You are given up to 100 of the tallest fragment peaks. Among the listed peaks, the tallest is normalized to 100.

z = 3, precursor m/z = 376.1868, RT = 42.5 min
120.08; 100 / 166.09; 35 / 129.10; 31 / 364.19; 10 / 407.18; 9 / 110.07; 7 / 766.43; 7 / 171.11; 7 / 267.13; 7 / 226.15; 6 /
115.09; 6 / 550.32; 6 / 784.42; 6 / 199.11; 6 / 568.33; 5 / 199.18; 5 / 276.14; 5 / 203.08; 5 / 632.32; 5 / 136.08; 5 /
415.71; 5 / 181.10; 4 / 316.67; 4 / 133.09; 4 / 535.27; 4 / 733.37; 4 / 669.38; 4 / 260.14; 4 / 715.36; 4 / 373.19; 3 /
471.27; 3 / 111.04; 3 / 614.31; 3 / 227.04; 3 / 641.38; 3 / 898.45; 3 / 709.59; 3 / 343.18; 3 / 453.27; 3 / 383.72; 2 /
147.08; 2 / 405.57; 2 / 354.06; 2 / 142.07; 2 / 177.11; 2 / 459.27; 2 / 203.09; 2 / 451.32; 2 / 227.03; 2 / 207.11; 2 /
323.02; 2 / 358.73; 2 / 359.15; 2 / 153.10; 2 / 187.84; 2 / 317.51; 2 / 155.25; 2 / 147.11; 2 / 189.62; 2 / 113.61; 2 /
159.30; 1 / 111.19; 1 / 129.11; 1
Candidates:
#1 M(ox)PKMKMPTF [0.60]
#2 MPKM(ox)KMPTF [0.40]
Protein: Neuroblast differentiation-associated protein AHNAK (AHNAK, Q09666)
Taxon: Homo sapiens
Precursor neutral mass: 1125.539 Da
Ions assigned for the leading candidate:
y1	166.09
y2	267.13
y3	364.19
b3	373.19
b5	632.32
b5 2+	316.67
b2-CH4SO	181.10
b5-CH4SO	568.33
b5-H2O	614.31
PT-CO internal	171.11
PT internal	199.11
PK internal	226.15
KM internal	260.14
imm. F	120.08

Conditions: The sample is from Homo sapiens. Enzyme: none (no digestion step). MS/MS acquired on orbitrap.